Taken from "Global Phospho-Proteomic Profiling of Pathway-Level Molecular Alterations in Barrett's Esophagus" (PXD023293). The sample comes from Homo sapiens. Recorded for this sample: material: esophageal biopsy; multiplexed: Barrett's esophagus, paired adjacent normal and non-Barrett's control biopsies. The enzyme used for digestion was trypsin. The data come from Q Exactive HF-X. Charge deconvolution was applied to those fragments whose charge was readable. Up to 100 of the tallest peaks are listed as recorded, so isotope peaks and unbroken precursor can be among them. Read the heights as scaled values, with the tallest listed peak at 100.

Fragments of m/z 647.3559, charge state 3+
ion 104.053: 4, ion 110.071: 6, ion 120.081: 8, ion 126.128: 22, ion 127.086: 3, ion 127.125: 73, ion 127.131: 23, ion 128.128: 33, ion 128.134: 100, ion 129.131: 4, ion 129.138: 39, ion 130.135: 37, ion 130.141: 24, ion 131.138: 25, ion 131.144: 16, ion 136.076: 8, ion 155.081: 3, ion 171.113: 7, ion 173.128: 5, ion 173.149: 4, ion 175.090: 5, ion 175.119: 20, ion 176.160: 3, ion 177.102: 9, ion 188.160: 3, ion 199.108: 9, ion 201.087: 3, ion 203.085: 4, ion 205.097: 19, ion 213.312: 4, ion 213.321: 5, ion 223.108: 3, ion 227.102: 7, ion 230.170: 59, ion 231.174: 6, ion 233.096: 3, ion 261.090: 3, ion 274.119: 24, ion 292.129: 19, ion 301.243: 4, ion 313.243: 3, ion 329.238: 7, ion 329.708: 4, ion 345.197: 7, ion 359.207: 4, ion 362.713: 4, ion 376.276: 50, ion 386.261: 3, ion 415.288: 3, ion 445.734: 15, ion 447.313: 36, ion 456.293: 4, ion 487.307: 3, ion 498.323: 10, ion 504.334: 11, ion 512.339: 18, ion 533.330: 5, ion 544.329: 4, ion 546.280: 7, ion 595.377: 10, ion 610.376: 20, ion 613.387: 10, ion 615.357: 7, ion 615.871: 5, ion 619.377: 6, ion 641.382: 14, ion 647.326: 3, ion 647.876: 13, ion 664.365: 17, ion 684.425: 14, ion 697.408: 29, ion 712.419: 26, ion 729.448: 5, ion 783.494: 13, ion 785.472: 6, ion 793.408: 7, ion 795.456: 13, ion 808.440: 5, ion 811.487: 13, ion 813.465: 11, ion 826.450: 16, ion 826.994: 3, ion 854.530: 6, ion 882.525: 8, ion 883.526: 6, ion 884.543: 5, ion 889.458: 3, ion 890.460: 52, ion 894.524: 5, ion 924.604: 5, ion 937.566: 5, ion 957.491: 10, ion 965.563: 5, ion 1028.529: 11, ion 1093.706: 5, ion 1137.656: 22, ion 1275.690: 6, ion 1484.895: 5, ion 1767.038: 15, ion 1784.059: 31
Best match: TPGK[TMT6plex]EAVAMESYAK[TMT6plex] 0.98
Modifications: a TMT 6/10/11-plex tag on K4 and a TMT 6/10/11-plex tag on K14; Molecular formula: C80[13C]8H144N18[15N]2O26S; Theoretical neutral mass: 1939.0490 Da; Share of listed intensity explained: 61%; Bond coverage: 10 of 13; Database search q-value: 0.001; Protein match: T-complex protein 1 subunit beta (CCT2, P78371); Taxon: Homo sapiens; Observed mass: 1939.046 Da
Interpreted peaks: 104.053 imm(M) | 126.128 reporter | 127.125 reporter | 127.131 reporter | 128.128 reporter | 128.134 reporter | 129.131 reporter | 129.138 reporter | 130.135 reporter | 130.141 reporter | 131.138 reporter | 131.144 reporter | 136.076 imm(Y) | 171.113 a2 | 199.108 b2 | 230.170 cleaved tag | 231.174 cleaved tag M+1 | 362.713 b5-H2O²⁺ | 376.276 y1 | 447.313 y2 | 512.339 PGK[TMT6plex] internal | 544.329 GK[TMT6plex]E internal | 595.377 b4-H2O | 610.376 y3 | 613.387 b4 | 641.382 PGK[TMT6plex]E internal | 697.408 y4 | 712.419 PGK[TMT6plex]EA internal | 785.472 a6 | 795.456 b6-H2O | 808.440 y5-H2O | 811.487 PGK[TMT6plex]EAV internal | 813.465 b6 | 826.450 y5 | 894.524 b7-H2O | 957.491 y6 | 965.563 b8-H2O | 1028.529 y7